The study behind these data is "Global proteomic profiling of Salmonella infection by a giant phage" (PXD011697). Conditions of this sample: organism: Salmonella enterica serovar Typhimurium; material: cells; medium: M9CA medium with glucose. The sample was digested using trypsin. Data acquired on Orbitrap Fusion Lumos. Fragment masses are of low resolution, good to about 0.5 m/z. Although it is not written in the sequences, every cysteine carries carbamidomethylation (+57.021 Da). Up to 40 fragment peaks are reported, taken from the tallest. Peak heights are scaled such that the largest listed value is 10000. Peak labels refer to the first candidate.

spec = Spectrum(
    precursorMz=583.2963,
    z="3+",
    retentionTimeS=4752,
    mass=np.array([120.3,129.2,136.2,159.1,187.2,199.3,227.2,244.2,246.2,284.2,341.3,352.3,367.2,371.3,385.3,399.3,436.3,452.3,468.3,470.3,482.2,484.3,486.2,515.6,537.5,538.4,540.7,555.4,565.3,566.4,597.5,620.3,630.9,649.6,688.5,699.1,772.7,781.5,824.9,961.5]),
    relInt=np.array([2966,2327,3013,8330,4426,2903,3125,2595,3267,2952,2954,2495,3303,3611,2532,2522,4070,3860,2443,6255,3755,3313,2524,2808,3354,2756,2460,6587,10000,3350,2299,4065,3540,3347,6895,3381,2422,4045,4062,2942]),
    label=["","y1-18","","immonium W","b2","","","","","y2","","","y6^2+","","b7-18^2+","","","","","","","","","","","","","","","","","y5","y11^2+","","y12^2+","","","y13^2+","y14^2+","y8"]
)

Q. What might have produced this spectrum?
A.
  VSWDDALDLIHAQHK (99%)

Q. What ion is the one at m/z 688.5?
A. The signal at m/z 688.5 is annotated y12^2+: the last 12 residues (DDALDLIHAQHK), charge 2+.

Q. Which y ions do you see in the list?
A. y2, y5, y6, y8, y11, y12, y13 and y14.

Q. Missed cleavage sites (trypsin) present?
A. None.

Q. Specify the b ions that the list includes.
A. b2.